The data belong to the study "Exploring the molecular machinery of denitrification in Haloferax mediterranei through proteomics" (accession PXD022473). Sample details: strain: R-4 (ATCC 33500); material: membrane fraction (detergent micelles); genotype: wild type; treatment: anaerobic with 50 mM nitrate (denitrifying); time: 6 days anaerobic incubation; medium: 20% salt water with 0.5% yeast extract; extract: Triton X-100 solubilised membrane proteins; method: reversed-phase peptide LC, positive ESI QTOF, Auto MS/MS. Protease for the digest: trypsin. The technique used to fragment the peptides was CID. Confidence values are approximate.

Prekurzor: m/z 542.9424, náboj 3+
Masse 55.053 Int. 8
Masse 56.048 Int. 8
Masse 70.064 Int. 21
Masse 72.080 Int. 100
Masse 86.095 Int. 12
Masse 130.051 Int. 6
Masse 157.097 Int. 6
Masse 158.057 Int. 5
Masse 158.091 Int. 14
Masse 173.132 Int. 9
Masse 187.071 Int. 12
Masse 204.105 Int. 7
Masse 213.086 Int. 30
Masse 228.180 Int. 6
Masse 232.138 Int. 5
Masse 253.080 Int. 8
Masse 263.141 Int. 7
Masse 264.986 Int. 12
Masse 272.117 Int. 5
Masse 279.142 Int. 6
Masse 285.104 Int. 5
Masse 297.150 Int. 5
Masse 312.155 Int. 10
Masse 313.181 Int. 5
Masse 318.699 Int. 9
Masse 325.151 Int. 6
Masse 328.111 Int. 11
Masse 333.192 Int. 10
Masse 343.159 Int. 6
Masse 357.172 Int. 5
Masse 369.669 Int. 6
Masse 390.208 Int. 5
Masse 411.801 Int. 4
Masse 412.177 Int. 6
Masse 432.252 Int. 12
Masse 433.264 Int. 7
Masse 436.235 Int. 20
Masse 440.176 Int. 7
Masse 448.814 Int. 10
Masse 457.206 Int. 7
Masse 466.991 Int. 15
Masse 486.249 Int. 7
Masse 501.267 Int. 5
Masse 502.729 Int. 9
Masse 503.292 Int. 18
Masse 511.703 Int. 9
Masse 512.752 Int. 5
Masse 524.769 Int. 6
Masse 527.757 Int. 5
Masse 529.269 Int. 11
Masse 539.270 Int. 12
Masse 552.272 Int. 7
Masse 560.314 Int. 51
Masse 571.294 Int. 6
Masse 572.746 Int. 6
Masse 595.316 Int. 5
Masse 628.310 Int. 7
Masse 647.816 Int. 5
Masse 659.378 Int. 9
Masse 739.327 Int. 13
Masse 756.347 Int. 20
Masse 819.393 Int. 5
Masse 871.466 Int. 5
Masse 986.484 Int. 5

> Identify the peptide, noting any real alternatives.
EAAANLADPDVGAVTGR
Posterior probability: 99%

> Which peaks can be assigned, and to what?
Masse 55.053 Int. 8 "unknown"
Masse 56.048 Int. 8 "unknown"
Masse 70.064 Int. 21 "P immonium"
Masse 72.080 Int. 100 "V immonium"
Masse 86.095 Int. 12 "L/I immonium"
Masse 130.051 Int. 6 "unknown"
Masse 157.097 Int. 6 "internal VG"
Masse 158.057 Int. 5 "unknown"
Masse 158.091 Int. 14 "y1-NH3"
Masse 173.132 Int. 9 "unknown"
Masse 187.071 Int. 12 "internal AD"
Masse 204.105 Int. 7 "unknown"
Masse 213.086 Int. 30 "internal DP"
Masse 228.180 Int. 6 "unknown"
Masse 232.138 Int. 5 "y2"
Masse 253.080 Int. 8 "unknown"
Masse 263.141 Int. 7 "unknown"
Masse 264.986 Int. 12 "unknown"
Masse 272.117 Int. 5 "unknown"
Masse 279.142 Int. 6 "unknown"
Masse 285.104 Int. 5 "unknown"
Masse 297.150 Int. 5 "unknown"
Masse 312.155 Int. 10 "internal PDV"
Masse 313.181 Int. 5 "unknown"
Masse 318.699 Int. 9 "unknown"
Masse 325.151 Int. 6 "b4-H2O"
Masse 328.111 Int. 11 "internal DPD"
Masse 333.192 Int. 10 "y3"
Masse 343.159 Int. 6 "b4"
Masse 357.172 Int. 5 "unknown"
Masse 369.669 Int. 6 "unknown"
Masse 390.208 Int. 5 "unknown"
Masse 411.801 Int. 4 "unknown"
Masse 412.177 Int. 6 "unknown"
Masse 432.252 Int. 12 "y4"
Masse 433.264 Int. 7 "unknown"
Masse 436.235 Int. 20 "y9 2+"
Masse 440.176 Int. 7 "b5-NH3"
Masse 448.814 Int. 10 "unknown"
Masse 457.206 Int. 7 "b5"
Masse 466.991 Int. 15 "unknown"
Masse 486.249 Int. 7 "unknown"
Masse 501.267 Int. 5 "unknown"
Masse 502.729 Int. 9 "unknown"
Masse 503.292 Int. 18 "y5"
Masse 511.703 Int. 9 "unknown"
Masse 512.752 Int. 5 "unknown"
Masse 524.769 Int. 6 "unknown"
Masse 527.757 Int. 5 "unknown"
Masse 529.269 Int. 11 "y11 2+"
Masse 539.270 Int. 12 "unknown"
Masse 552.272 Int. 7 "b6-H2O"
Masse 560.314 Int. 51 "y6"
Masse 571.294 Int. 6 "unknown"
Masse 572.746 Int. 6 "unknown"
Masse 595.316 Int. 5 "unknown"
Masse 628.310 Int. 7 "unknown"
Masse 647.816 Int. 5 "unknown"
Masse 659.378 Int. 9 "y7"
Masse 739.327 Int. 13 "b8-NH3"
Masse 756.347 Int. 20 "b8"
Masse 819.393 Int. 5 "unknown"
Masse 871.466 Int. 5 "y9"
Masse 986.484 Int. 5 "y10"

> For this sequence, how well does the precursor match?
Computed m/z 542.9409, giving +2.7 ppm error.

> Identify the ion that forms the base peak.
For m/z 72.080, the assignment is V immonium: the immonium ion of valine.

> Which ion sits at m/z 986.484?
m/z 986.484 corresponds to y10, i.e. the last 10 residues (DPDVGAVTGR), charge 1+.